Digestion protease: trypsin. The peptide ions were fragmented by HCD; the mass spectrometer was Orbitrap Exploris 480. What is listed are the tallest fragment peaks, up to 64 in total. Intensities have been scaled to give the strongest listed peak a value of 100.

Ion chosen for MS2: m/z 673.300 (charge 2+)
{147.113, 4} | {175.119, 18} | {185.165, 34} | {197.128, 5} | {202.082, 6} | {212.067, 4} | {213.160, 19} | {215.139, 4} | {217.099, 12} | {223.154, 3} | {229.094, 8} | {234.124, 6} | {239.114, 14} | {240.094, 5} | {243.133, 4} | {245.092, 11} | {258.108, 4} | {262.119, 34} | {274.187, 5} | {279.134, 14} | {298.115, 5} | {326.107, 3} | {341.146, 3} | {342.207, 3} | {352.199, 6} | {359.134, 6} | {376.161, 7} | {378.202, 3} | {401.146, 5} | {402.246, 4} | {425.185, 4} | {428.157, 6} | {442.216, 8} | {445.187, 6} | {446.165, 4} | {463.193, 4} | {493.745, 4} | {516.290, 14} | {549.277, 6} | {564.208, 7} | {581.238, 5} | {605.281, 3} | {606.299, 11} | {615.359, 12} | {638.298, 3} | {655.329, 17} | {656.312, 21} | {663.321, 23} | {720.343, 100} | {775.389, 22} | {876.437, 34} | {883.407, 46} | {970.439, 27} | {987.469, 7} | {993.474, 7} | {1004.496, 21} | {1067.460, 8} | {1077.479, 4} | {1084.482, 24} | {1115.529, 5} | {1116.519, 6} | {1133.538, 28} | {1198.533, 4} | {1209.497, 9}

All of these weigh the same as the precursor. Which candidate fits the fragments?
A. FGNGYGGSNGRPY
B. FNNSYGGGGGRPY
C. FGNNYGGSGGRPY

Answer: B, FNNSYGGGGGRPY.

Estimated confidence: firm, 99%
Peak labels: 279.134 y2+ | 549.277 y5+ | 606.299 y6+ | 663.321 y7+ | 720.343 y8+ | 883.407 y9+ | 970.439 y10+ | 1084.482 y11+ | 1198.533 y12+ | 262.119 b2+ | 376.161 b3+ | 463.193 b4+ | 1067.460 b11+ | 245.092 b2-NH3+ | 359.134 b3-NH3+ | 445.187 b4-H2O+ | 446.165 b4-NH3+ | 234.124 a2+ | 202.082 int NS | 229.094 int NN